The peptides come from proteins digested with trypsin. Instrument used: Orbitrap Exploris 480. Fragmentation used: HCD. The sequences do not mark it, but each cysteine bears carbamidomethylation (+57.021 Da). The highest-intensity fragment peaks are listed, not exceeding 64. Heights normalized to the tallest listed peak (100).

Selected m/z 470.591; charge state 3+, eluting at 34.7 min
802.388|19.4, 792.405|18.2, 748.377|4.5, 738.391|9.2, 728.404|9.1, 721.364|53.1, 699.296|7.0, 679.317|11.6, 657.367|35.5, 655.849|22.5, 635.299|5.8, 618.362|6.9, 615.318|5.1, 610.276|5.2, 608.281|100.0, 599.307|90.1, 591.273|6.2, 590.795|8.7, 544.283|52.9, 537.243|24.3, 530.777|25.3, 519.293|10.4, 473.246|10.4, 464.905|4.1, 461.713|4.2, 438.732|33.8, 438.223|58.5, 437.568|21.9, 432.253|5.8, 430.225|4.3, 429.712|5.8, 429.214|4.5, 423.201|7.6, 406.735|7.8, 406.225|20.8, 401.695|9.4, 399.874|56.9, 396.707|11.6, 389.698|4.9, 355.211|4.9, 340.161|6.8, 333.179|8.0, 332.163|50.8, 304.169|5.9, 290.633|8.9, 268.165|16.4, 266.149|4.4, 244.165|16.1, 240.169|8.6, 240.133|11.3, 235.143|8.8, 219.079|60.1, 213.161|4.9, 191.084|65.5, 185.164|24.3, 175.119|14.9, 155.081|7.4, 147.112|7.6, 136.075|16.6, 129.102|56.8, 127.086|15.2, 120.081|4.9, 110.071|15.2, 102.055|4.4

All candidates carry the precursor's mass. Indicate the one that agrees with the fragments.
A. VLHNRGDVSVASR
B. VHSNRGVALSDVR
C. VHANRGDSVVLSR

Result: A, VLHNRGDVSVASR.

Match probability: 0.99
Interpreted peaks: 599.307: y(11)(2+) | 399.874: y(11)(3+) | 530.777: y(10)(2+) | 185.164: a(2) | 655.849: y(12)(2+) | 437.568: y(12)(3+) | 792.405: b(7) | 110.071: immonium H | 175.119: y(1) | 396.707: b(7)(2+) | 519.293: y(5) | 590.795: y(11)-17(2+) | 618.362: y(6) | 432.253: y(4) | 213.161: b(2)
Probably co-isolated: M[+15.9949]AIANTM[+15.9949]R (2+), giving 219.079: b(2) | 332.163: b(3) | 423.201: y(3) | 537.243: y(4) | 608.281: y(5) | 721.364: y(6)